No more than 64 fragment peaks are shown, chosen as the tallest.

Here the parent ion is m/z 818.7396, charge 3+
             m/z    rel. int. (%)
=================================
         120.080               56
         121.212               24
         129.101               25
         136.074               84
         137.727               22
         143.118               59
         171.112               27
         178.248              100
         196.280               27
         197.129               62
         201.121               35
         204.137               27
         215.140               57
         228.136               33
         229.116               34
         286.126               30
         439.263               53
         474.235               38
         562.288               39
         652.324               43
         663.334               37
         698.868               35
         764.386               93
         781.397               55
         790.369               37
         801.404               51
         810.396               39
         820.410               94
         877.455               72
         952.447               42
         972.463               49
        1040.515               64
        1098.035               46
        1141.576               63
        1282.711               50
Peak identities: {"562.288": "y6", "663.334": "y7", "764.386": "y8", "877.455": "y9", "1040.515": "y10", "1141.576": "y11", "197.129": "b2", "439.263": "b4", "781.397": "b7", "129.101": "y1-H2O", "120.080": "imm(F)", "136.074": "imm(Y)"}
Matches: {"PVIEINDQEQFTYLTTTAAGDK": 0.90}
Molecular formula: C108H168N26O39
Precursor mass error: +0.3 ppm
Bonds covered: 9 of 21
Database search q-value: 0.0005
Measured neutral mass: 2453.197 Da
Order not shown by the fragments: P1-V2, I3-E4, I5-D7, Q8-F11, T17-K22

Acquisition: Recorded for this sample: organism: Saccharomyces cerevisiae. The proteins were cleaved with trypsin. Ions fragmented via HCD.